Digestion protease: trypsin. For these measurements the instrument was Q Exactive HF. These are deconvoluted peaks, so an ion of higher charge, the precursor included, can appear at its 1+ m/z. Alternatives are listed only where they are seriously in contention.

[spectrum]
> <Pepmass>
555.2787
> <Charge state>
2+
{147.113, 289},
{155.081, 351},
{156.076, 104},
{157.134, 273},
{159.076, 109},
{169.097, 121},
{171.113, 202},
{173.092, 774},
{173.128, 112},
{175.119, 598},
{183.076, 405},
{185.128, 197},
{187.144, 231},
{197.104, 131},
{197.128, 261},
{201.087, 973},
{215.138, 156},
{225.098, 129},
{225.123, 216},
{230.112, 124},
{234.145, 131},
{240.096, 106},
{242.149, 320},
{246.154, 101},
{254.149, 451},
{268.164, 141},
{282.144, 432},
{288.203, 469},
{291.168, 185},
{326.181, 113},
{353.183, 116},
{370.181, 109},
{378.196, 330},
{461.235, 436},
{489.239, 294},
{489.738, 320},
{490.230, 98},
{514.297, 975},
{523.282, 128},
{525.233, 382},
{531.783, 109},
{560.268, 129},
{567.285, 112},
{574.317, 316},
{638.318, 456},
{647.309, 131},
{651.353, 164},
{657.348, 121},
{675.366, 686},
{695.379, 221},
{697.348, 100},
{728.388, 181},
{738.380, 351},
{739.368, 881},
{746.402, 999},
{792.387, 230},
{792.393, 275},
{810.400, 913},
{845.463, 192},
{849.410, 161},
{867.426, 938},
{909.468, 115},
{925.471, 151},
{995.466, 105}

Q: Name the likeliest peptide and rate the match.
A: EAVATIM[Oxidation]SGSK, firm

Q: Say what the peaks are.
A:
y8-CH4SO	746.402
b2	201.087
y8	810.400
y7	739.368
a2	173.092
y7-CH4SO	675.366
y6	638.318
y5-CH4SO	461.235
b3-H2O	282.144
b2-H2O	183.076
y5	525.233
y4	378.196
AVA internal	242.149
y6-CH4SO	574.317
y1	147.113
y8-H2O	792.393
y3	291.168
y2	234.145
precursor-CH4SO^2	523.282
b4-H2O	353.183
y9	909.468
y7^2	370.181

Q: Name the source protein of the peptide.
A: Protein regulator of cytokinesis 1 (PRC1, O43663), residues 258 to 268.